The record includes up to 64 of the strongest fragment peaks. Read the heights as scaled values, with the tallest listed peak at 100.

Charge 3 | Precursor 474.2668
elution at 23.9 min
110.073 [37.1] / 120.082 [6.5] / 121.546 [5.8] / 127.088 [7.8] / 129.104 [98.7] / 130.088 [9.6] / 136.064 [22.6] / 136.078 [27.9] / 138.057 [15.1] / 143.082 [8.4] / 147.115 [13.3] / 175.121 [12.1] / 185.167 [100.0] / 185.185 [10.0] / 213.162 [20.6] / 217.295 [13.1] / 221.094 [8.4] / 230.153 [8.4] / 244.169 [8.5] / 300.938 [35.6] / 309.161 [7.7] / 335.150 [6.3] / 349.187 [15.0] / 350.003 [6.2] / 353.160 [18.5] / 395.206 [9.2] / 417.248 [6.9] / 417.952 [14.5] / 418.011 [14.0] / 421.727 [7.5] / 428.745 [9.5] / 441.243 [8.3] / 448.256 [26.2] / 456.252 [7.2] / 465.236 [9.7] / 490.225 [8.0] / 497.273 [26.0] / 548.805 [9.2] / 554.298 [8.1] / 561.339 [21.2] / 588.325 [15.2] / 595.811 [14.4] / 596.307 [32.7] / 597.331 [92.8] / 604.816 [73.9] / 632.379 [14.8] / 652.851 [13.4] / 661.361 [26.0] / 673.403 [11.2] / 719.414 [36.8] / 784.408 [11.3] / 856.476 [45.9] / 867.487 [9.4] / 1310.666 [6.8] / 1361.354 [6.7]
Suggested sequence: VITNHHSAIVSSR (prob. 99%)
Mods: none
Formula: C60H101N21O19
Bond coverage: 11 of 12
Neutral mass: 1419.779 Da
Order taken from the database: none
Fragment assignments:
110.073 [37.1] [imm. H] / 120.082 [6.5] [?] / 121.546 [5.8] [?] / 127.088 [7.8] [?] / 129.104 [98.7] [?] / 130.088 [9.6] [?] / 136.064 [22.6] [?] / 136.078 [27.9] [?] / 138.057 [15.1] [?] / 143.082 [8.4] [?] / 147.115 [13.3] [?] / 175.121 [12.1] [y1] / 185.167 [100.0] [a2] / 185.185 [10.0] [?] / 213.162 [20.6] [b2] / 217.295 [13.1] [?] / 221.094 [8.4] [?] / 230.153 [8.4] [?] / 244.169 [8.5] [?] / 300.938 [35.6] [?] / 309.161 [7.7] [?] / 335.150 [6.3] [TNH-H2O internal] / 349.187 [15.0] [y3] / 350.003 [6.2] [?] / 353.160 [18.5] [TNH internal] / 395.206 [9.2] [b7²⁺] / 417.248 [6.9] [?] / 417.952 [14.5] [?] / 418.011 [14.0] [?] / 421.727 [7.5] [b8-H2O²⁺] / 428.745 [9.5] [y8²⁺] / 441.243 [8.3] [y12³⁺] / 448.256 [26.2] [y4] / 456.252 [7.2] [?] / 465.236 [9.7] [?] / 490.225 [8.0] [TNHH internal] / 497.273 [26.0] [y9²⁺] / 548.805 [9.2] [?] / 554.298 [8.1] [y10²⁺] / 561.339 [21.2] [y5] / 588.325 [15.2] [?] / 595.811 [14.4] [y11-H2O²⁺] / 596.307 [32.7] [y11-NH3²⁺] / 597.331 [92.8] [?] / 604.816 [73.9] [y11²⁺] / 632.379 [14.8] [y6] / 652.851 [13.4] [y12-NH3²⁺] / 661.361 [26.0] [y12²⁺] / 673.403 [11.2] [?] / 719.414 [36.8] [y7] / 784.408 [11.3] [?] / 856.476 [45.9] [y8] / 867.487 [9.4] [?] / 1310.666 [6.8] [?] / 1361.354 [6.7] [?]

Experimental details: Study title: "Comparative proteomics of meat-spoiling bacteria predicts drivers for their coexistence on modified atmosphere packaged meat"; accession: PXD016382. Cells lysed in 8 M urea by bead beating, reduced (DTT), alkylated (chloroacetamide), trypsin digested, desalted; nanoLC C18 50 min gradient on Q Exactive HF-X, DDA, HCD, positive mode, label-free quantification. Sample conditions: material: bacterial cells; medium: meat simulation medium; time: exponential growth phase. The enzyme used for digestion was trypsin. Spectra from Q Exactive HF-X, fragmentation method HCD.